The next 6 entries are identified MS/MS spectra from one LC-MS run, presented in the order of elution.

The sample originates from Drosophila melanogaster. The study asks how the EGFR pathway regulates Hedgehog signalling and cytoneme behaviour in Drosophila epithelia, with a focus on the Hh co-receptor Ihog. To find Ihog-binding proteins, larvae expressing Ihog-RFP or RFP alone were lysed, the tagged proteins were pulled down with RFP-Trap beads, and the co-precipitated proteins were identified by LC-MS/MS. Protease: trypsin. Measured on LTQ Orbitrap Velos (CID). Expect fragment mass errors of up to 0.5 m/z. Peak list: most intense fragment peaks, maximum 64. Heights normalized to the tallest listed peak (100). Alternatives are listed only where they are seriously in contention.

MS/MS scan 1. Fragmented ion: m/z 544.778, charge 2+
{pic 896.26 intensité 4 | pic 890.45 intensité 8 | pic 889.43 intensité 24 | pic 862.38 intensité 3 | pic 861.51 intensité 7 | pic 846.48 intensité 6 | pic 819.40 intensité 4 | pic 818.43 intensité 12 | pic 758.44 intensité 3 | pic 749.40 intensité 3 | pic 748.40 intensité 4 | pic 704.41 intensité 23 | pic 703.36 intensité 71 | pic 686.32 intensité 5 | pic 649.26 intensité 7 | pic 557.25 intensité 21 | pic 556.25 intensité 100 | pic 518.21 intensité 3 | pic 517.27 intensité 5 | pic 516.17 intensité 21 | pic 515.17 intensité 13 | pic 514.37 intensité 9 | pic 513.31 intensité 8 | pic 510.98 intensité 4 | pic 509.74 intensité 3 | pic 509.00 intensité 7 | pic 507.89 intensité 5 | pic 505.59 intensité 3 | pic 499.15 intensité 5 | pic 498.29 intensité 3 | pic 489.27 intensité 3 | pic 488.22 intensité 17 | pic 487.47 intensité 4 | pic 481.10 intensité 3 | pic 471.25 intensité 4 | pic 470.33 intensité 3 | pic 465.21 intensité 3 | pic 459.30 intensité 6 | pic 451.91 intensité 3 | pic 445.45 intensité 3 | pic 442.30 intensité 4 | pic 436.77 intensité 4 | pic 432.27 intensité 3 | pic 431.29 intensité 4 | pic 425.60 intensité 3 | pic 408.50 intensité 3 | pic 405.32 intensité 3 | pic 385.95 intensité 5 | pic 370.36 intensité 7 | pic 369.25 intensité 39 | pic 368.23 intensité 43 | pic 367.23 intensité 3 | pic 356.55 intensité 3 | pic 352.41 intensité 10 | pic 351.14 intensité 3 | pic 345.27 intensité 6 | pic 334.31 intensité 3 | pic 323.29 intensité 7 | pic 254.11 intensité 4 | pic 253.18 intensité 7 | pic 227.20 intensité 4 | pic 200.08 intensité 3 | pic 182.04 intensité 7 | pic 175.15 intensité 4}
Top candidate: QAADFPNGIR
Posterior probability: 99%
Elemental formula: C47H73N15O15 | Calculated monoisotopic mass: 1087.5411 Da | Matched intensity: 64%
Labelled peaks: 175.15 (y1), 345.27 (y3), 459.30 (y4), 556.25 (y5), 703.36 (y6), 352.41 (y6++), 818.43 (y7), 889.43 (y8), 200.08 (b2), 442.30 (y4-NH3), 686.32 (y6-NH3), 182.04 (b2-H2O), 253.18 (b3-H2O), 368.23 (b4-H2O), 515.17 (b5-H2O), 516.17 (b5-NH3), 517.27 (b5-NH3 isotope), 557.25 (y5 isotope), 704.41 (y6 isotope), 819.40 (y7 isotope), 890.45 (y8 isotope)

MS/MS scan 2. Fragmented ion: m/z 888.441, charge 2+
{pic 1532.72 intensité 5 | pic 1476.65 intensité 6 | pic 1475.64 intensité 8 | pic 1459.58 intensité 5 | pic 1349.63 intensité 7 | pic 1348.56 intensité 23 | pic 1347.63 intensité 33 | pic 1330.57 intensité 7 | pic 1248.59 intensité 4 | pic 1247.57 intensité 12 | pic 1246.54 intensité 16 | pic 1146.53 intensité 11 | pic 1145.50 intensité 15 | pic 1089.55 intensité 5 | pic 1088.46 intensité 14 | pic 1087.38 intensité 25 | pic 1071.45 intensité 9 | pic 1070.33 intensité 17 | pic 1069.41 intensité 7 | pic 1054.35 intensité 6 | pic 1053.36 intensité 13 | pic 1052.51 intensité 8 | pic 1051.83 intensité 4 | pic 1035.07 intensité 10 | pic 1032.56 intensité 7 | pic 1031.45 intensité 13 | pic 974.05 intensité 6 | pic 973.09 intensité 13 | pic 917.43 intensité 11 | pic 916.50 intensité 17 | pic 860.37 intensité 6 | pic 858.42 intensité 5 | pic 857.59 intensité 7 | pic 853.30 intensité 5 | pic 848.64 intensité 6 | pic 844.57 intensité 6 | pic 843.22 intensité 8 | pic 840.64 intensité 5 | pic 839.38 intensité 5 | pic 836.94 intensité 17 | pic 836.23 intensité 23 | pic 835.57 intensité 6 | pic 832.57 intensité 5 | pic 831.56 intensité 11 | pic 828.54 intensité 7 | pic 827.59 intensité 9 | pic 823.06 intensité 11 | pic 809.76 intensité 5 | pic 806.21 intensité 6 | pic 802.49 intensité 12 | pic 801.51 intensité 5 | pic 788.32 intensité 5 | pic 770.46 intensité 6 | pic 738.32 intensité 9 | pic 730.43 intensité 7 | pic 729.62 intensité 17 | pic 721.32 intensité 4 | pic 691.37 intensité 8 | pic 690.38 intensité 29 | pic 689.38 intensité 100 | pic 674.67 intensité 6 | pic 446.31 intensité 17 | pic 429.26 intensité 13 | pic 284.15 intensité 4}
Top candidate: NWQTTNDNIPYGKPK
Posterior probability: 99%
Elemental formula: C79H118N22O25 | Calculated monoisotopic mass: 1774.8638 Da | Matched intensity: 60%
Labelled peaks: 689.38 (y6), 802.49 (y7), 916.50 (y8), 1031.45 (y9), 1145.50 (y10), 1246.54 (y11), 1347.63 (y12), 1475.64 (y13), 738.32 (y13++), 831.56 (y14++), 860.37 (b7), 1087.38 (b9), 1532.72 (b13), 284.15 (b2-NH3), 843.22 (b7-NH3), 1069.41 (b9-H2O), 1070.33 (b9-NH3), 429.26 (y4 or b3), 690.38 (y6 isotope), 917.43 (y8 isotope), 1032.56 (y9 isotope), 1071.45 (b9-NH3 isotope), 1088.46 (b9 isotope), 1146.53 (y10 isotope), 1247.57 (y11 isotope), 1348.56 (y12 isotope), 1476.65 (y13 isotope)

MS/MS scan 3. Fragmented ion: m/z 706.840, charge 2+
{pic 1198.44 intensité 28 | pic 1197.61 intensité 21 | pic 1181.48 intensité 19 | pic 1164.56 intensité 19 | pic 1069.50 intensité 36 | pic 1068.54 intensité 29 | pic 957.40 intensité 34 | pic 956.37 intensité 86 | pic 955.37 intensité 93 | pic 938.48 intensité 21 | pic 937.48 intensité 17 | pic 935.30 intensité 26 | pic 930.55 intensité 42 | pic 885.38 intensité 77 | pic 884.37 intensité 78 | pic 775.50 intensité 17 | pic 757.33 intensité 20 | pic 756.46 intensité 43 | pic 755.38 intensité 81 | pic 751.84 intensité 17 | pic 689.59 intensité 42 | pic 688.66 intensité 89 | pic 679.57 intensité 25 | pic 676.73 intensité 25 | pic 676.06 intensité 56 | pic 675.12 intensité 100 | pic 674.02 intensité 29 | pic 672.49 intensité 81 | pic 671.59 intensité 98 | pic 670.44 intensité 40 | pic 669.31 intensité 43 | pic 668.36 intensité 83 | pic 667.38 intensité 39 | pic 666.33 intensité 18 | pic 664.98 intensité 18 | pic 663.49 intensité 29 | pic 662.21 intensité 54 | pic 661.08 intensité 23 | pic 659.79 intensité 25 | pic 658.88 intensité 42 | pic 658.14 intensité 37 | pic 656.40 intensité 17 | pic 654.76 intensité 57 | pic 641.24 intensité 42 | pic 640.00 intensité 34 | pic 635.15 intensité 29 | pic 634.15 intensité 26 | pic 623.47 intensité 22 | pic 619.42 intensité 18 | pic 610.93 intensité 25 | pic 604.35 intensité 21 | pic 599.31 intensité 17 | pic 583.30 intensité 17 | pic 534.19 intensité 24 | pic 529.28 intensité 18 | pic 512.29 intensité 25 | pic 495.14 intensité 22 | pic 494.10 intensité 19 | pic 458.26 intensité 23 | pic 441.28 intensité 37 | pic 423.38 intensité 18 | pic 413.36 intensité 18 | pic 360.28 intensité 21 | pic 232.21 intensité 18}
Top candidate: TNELAESPYFNK
Posterior probability: 99%
Elemental formula: C63H93N15O22 | Calculated monoisotopic mass: 1411.6620 Da | Matched intensity: 26%
Labelled peaks: 668.36 (y5), 755.38 (y6), 884.37 (y7), 955.37 (y8), 1068.54 (y9), 1197.61 (y10), 599.31 (y10++), 656.40 (y11++), 458.26 (b4), 529.28 (b5), 658.14 (b6), 512.29 (b5-NH3), 669.31 (y5 isotope), 756.46 (y6 isotope)

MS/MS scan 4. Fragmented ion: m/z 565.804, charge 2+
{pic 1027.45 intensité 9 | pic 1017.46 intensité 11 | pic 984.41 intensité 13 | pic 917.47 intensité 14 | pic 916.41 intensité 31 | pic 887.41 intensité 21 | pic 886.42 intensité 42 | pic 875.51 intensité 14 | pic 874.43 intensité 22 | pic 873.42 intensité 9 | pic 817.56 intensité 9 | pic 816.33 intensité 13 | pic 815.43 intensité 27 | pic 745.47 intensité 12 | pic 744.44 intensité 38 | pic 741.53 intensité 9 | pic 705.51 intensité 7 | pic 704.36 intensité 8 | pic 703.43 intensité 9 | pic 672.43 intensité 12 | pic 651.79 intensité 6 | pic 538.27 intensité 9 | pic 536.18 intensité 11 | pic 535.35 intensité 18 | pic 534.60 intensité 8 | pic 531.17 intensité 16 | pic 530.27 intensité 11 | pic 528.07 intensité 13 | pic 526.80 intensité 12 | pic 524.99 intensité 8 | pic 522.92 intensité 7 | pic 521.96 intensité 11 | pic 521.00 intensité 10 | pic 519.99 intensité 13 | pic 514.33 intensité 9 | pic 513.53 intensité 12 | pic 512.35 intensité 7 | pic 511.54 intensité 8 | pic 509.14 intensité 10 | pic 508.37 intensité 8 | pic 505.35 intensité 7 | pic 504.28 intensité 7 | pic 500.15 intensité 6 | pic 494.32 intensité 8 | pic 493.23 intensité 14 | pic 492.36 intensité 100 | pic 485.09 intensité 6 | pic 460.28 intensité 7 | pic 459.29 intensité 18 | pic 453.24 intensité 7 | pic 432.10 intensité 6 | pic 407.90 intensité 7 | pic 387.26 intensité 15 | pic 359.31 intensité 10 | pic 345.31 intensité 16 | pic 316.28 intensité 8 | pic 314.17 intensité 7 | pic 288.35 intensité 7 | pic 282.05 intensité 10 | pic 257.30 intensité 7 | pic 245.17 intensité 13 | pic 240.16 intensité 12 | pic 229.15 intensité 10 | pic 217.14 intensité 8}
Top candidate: FPAAWVNPTK
Posterior probability: 99%
Elemental formula: C55H79N13O13 | Calculated monoisotopic mass: 1129.5920 Da | Matched intensity: 44%
Labelled peaks: 345.31 (y3), 459.29 (y4), 744.44 (y6), 815.43 (y7), 886.42 (y8), 492.36 (y9++), 245.17 (b2), 316.28 (b3), 387.26 (b4), 672.43 (b6), 984.41 (b9), 217.14 (a2), 359.31 (a4), 460.28 (y4 isotope), 745.47 (y6 isotope), 816.33 (y7 isotope), 887.41 (y8 isotope)

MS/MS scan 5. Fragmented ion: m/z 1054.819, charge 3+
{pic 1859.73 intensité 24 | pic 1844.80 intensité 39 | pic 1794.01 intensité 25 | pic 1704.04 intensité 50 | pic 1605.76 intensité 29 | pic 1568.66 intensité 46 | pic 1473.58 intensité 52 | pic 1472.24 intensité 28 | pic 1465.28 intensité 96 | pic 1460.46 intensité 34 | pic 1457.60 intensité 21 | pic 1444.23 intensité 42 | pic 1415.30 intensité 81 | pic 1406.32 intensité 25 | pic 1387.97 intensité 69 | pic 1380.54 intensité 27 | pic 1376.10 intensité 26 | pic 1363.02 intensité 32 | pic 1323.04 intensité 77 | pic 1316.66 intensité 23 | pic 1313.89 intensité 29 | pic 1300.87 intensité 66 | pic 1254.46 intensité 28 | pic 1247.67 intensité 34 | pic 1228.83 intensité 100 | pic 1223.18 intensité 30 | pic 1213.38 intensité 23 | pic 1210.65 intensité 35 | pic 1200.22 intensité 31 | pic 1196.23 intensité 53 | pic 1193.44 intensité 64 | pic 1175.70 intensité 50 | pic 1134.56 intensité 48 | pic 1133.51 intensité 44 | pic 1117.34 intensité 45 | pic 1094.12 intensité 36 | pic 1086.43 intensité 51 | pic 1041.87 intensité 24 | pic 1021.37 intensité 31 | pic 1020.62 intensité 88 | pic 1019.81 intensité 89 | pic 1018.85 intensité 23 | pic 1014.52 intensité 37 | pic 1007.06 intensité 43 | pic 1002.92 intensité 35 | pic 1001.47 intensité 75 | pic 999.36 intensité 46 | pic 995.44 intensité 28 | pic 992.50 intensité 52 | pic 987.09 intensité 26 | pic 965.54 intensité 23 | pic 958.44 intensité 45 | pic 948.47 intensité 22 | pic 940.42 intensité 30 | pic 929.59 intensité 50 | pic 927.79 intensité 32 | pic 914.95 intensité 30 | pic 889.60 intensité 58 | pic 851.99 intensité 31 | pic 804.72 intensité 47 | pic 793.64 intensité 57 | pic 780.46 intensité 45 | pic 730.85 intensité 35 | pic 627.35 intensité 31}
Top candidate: TDSTENEVNDAINSIVAAANNNGEAEDAVSK
Posterior probability: 90%
Elemental formula: C126H204N38O57 | Calculated monoisotopic mass: 3161.4233 Da | Matched intensity: 23%
Labelled peaks: 1133.51 (y11), 1247.67 (y12), 730.85 (y15++), 780.46 (y16++), 1193.44 (y24++), 851.99 (b16++), 1844.80 (b18), 958.44 (b19++), 1323.04 (b26++), 1380.54 (b27++), 1465.28 (b29++), 1313.89 (b26-H2O++), 1473.58 (y29++ or b14-NH3)

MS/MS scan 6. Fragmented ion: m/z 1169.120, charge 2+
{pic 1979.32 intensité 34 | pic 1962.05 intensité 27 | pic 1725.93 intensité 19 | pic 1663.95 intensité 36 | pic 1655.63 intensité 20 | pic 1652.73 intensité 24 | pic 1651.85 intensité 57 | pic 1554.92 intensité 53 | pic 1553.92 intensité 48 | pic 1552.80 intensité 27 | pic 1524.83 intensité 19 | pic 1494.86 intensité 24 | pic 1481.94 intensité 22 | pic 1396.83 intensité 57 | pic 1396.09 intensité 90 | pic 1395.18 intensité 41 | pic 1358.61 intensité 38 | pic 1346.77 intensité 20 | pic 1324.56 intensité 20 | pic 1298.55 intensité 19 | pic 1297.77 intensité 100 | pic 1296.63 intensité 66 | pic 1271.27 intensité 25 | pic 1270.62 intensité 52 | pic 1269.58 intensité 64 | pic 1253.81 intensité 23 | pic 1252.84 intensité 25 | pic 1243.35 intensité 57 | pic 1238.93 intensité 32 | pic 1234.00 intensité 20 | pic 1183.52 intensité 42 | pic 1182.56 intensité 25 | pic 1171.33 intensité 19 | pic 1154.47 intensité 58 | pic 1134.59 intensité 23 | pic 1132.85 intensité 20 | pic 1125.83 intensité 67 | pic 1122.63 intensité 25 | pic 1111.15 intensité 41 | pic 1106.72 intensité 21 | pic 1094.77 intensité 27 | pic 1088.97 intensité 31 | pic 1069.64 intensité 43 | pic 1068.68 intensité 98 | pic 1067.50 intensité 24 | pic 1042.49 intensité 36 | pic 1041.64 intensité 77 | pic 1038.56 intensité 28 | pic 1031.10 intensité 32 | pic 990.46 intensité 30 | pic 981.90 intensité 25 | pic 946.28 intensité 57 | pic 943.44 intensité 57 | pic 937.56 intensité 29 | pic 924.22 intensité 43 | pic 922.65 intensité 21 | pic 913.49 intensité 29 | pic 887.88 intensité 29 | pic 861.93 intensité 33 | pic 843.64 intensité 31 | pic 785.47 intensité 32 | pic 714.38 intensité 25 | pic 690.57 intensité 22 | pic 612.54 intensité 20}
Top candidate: EVLDSLGEVVNNPSVVANAAVLQ
Posterior probability: 90%
Elemental formula: C101H169N27O36 | Calculated monoisotopic mass: 2336.2224 Da | Matched intensity: 34%
Labelled peaks: 785.47 (y8), 1068.68 (y11), 1182.56 (y12), 1296.63 (y13), 1396.09 (y14), 1494.86 (y15), 714.38 (b7), 843.64 (b8), 1041.64 (b10), 1269.58 (b12), 1552.80 (b15), 1651.85 (b16), 1962.05 (b20-NH3), 1524.83 (a15), 1042.49 (b10 isotope), 1069.64 (y11 isotope), 1270.62 (b12 isotope), 1652.73 (b16 isotope)